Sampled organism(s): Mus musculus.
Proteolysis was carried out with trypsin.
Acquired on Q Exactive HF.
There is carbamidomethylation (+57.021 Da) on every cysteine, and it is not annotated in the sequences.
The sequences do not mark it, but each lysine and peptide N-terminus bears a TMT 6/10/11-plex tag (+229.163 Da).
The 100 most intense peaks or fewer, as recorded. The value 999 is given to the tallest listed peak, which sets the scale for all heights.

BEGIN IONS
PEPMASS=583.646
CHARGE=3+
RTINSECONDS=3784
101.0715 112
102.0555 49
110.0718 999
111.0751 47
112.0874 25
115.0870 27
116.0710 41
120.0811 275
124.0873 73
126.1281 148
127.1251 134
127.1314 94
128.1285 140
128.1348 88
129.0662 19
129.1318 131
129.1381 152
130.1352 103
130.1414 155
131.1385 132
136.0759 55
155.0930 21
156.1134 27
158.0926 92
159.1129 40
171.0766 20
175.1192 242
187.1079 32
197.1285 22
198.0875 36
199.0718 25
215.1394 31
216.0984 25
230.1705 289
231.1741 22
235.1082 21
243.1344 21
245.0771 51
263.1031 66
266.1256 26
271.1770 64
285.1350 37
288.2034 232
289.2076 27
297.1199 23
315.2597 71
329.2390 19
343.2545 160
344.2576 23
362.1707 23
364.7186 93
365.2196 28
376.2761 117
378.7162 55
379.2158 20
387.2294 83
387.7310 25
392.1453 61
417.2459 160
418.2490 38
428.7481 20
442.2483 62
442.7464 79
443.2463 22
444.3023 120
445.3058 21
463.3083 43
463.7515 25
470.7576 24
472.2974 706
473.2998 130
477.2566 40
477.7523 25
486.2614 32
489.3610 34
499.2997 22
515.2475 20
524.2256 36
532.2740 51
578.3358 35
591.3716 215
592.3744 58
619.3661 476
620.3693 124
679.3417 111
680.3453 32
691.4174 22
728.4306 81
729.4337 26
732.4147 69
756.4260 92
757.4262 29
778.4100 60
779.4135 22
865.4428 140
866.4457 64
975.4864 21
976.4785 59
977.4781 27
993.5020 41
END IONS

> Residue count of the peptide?
Number of residues: 12.

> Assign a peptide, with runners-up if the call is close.
LEFHQSVFDELR
Match confidence: 0.99

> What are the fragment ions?
imm(Q) = 101.0715; imm(E) = 102.0555; imm(H) = 110.0718; imm(H) iso1 = 111.0751; imm(R-NH3) = 112.0874; imm(F) = 120.0811; tag reporter = 126.1281; tag reporter = 127.1251; tag reporter = 127.1314; tag reporter = 128.1285; tag reporter = 128.1348; tag reporter = 129.1318; tag reporter = 129.1381; tag reporter = 130.1352; tag reporter = 130.1414; tag reporter = 131.1385; y1-NH3 = 158.0926; int(SV-CO) = 159.1129; y1 = 175.1192; int(SV) = 187.1079; int(QS-H2O) = 198.0875; int(EL-CO) = 215.1394; int(QS) = 216.0984; intact tag = 230.1705; intact tag iso1 = 231.1741; int(FD-CO) = 235.1082; int(EL) = 243.1344; int(DE) = 245.0771; int(FD) = 263.1031; int(HQ) = 266.1256; y2-NH3 = 271.1770; int(FH) = 285.1350; y2 = 288.2034; y2 iso1 = 289.2076; a1 = 315.2597; b1 = 343.2545; b1 iso1 = 344.2576; int(VFD) = 362.1707; b4++ = 378.7162; b4++ iso1 = 379.2158; int(FDE) = 392.1453; y3 = 417.2459; y3 iso1 = 418.2490; b5++ = 442.7464; b5++ iso1 = 443.2463; a2 = 444.3023; a2 iso1 = 445.3058; b2 = 472.2974; b2 iso1 = 473.2998; b6-H2O++ = 477.2566; b6-NH3++ = 477.7523; b6++ = 486.2614; y4-NH3 = 515.2475; y4 = 532.2740; a3 = 591.3716; a3 iso1 = 592.3744; b3 = 619.3661; b3 iso1 = 620.3693; y5 = 679.3417; y5 iso1 = 680.3453; a4 = 728.4306; a4 iso1 = 729.4337; b4 = 756.4260; b4 iso1 = 757.4262; y6 = 778.4100; y6 iso1 = 779.4135; y7 = 865.4428; y7 iso1 = 866.4457; y8-H2O = 975.4864; y8-NH3 = 976.4785; y8-NH3 iso1 = 977.4781; y8 = 993.5020

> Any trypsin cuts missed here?
The peptide contains none.

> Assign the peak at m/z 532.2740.
m/z: 532.2740 | Ion: y4 | Description: the last 4 residues (DELR), charge 1+

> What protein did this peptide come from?
Negative elongation factor B (Nelfb, Q8C4Y3), residues 59 to 70.